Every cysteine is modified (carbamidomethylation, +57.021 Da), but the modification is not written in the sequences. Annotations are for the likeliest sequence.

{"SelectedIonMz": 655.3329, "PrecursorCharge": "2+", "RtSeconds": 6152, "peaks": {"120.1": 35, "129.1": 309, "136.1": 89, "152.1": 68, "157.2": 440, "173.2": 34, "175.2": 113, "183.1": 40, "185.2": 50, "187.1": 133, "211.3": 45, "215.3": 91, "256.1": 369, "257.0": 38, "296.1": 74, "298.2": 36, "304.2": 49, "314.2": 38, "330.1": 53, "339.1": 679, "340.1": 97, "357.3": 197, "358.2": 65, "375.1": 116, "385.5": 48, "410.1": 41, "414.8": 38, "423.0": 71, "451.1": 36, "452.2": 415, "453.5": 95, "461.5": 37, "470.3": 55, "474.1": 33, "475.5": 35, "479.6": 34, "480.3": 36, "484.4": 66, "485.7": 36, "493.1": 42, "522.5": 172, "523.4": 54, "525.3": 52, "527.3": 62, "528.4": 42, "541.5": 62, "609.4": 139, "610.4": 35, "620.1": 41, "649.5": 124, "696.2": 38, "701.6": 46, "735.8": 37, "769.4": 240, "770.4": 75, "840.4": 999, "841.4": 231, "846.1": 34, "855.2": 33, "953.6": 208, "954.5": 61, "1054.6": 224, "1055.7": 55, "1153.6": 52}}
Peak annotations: 175.2 (y1 +R) | 304.2 (y2 +E) | 375.1 (y3 +A) | 522.5 (y4 +F) | 609.4 (y5 +S) | 769.4 (y6 +C) | 840.4 (y7 +A) | 953.6 (y8 +I) | 1054.6 (y9 +T) | 1153.6 (y10 +V) | 157.2 (b1 +(carb)-I) | 256.1 (b2 +V) | 357.3 (b3 +T) | 470.3 (b4 +I) | 541.5 (b5 +A) | 339.1 (b3-H2O) | 129.1 (a1) | 120.1 (immonium F) | 610.4 (y5 M+1) | 841.4 (y7 M+1) | 954.5 (y8 M+1) | 1055.7 (y9 M+1)
Proposed peptide: (carb)-IVTIACSFAER (0.85); or none of these (0.15)
Modified residues: carbamylation on the N-terminus
Chemical formula: C56H92N16O18S
Theoretical neutral mass: 1308.6496 Da
Precursor error: +1.2 ppm
Explained intensity: 65%
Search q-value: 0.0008

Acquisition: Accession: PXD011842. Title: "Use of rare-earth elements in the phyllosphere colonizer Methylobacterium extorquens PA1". Sample: Methylorubrum extorquens PA1. Sample details: strain: PA1; material: bacterial cells. Digestion of the proteins employed trypsin. MS instrument: Orbitrap Fusion | fragmentation: HCD. Fragments were measured at unit resolution, so match them within 0.5 m/z.